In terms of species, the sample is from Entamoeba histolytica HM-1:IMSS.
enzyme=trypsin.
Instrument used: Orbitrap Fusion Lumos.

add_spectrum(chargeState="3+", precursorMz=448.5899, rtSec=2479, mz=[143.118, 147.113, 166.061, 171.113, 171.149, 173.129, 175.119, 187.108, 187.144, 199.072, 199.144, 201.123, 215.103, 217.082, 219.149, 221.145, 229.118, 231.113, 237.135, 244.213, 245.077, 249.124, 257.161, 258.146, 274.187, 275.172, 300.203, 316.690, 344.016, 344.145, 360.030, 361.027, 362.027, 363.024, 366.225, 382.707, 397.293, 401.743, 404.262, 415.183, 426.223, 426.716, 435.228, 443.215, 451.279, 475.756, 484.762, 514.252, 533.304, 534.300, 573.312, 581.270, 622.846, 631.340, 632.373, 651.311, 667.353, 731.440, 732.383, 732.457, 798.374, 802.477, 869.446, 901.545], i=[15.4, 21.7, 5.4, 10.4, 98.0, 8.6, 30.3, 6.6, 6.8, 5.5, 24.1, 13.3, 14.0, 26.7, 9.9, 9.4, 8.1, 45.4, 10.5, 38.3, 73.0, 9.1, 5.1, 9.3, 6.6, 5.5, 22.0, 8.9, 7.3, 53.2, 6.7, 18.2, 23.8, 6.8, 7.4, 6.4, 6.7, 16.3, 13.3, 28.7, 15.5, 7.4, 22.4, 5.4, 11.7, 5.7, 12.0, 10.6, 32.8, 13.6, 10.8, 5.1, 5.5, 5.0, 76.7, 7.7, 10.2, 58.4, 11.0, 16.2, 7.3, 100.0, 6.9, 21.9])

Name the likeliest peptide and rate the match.
VVDEVAVVETKR
Assignment confidence: 99%
Other contenders: none

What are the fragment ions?
m/z 802.477: y7
m/z 171.149: a2
m/z 632.373: y5
m/z 245.077: int(DE)
m/z 731.440: y6
m/z 344.145: int(VDE)
m/z 533.304: y4
m/z 175.119: y1
m/z 415.183: int(DEVA)
m/z 217.082: int(DE-CO)
m/z 199.144: b2
m/z 901.545: y8
m/z 401.743: y7 2+
m/z 143.118: int(VA-CO)
m/z 215.103: int(VD)
m/z 404.262: y3
m/z 201.123: int(EV-CO)
m/z 451.279: y8 2+
m/z 573.312: y10 2+
m/z 171.113: int(VA)
m/z 316.690: y5 2+
m/z 229.118: int(EV)
m/z 366.225: y6 2+
m/z 187.108: int(VD-CO)
m/z 622.846: y11 2+
m/z 443.215: b4